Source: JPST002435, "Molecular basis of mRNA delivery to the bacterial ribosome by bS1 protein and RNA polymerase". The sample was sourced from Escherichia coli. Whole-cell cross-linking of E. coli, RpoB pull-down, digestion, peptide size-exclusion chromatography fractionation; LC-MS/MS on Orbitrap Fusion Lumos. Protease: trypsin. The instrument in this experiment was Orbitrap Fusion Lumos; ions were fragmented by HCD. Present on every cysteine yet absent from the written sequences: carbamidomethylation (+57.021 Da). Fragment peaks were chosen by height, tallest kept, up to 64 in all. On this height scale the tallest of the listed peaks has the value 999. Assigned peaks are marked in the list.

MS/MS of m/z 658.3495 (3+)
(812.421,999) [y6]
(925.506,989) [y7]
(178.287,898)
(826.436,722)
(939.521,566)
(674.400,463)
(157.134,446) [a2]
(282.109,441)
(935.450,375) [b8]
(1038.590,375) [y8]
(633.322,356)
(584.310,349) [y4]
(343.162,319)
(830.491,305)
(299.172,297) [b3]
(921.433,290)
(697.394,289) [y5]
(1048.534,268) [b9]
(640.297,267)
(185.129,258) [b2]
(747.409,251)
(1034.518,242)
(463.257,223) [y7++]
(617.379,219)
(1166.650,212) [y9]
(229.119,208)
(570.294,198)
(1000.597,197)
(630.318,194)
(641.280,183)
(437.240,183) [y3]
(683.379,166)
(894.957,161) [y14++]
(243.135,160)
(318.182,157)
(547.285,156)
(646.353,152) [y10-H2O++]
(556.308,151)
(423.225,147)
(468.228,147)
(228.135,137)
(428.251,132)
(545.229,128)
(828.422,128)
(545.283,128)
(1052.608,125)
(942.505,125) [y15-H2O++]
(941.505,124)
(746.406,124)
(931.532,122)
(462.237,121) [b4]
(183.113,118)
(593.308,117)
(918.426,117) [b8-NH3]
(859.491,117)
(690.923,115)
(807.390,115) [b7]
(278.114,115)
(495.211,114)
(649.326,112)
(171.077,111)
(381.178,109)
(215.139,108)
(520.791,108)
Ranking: {"ALNYTTE(me)QILDLFFE(me)K": "about even, 60%", "ALNYTTE(me)QILD(me)LFFEK": "less likely, 25%"}
Protein's organism: Escherichia coli